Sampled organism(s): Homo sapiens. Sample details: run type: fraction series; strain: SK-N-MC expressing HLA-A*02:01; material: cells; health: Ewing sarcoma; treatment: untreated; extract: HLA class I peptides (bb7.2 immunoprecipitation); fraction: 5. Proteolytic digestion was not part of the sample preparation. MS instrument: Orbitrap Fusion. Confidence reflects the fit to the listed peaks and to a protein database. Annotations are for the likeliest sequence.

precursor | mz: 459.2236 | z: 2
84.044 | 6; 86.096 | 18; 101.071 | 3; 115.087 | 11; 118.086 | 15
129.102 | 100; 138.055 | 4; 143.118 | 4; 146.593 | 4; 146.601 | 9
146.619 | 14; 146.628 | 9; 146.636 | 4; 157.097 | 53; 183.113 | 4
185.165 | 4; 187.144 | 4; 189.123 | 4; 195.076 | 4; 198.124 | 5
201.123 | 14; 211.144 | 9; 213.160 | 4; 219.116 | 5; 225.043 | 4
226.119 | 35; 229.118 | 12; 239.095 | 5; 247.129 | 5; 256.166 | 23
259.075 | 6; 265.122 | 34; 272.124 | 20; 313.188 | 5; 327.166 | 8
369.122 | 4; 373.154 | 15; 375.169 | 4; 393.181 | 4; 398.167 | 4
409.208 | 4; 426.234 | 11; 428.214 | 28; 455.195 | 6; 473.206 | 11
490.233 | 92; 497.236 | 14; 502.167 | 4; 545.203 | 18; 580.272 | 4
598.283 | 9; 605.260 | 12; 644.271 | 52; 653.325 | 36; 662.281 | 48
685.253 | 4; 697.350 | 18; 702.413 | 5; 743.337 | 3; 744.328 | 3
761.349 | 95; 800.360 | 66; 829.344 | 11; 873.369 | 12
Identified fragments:
118.09: y1 +V
265.12: y2 +M[+15.9949]
393.18: y3 +Q
490.23: y4 +P
605.26: y5 +D
662.28: y6 +G
761.35: y7 +V
157.10: b2 +GV
256.17: b3 +V
313.19: b4 +G
428.21: b5 +D
653.33: b7 +PQ
800.36: b8 +M[+15.9949]
201.12: y2-CH4SO
375.17: y3-H2O
426.23: y4-CH4SO
473.21: y4-NH3
598.28: y6-CH4SO
644.27: y6-H2O
697.35: y7-CH4SO
743.34: y7-H2O
744.33: y7-NH3
129.10: a2
198.12: internal-PQ-CO
226.12: internal-PQ
272.12: internal-VGD
373.15: internal-PQM[+15.9949]
398.17: internal-GDPQ
84.04: imm Q-NH3
101.07: imm Q
Peptide: GVVGDPQM[+15.9949]V
Confidence: 99%
PTMs: oxidation on M8
Elemental formula: C38H64N10O14S
Precursor error: +0.2 ppm
Backbone bonds with an ion: 7 of 8
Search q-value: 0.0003
Species: Homo sapiens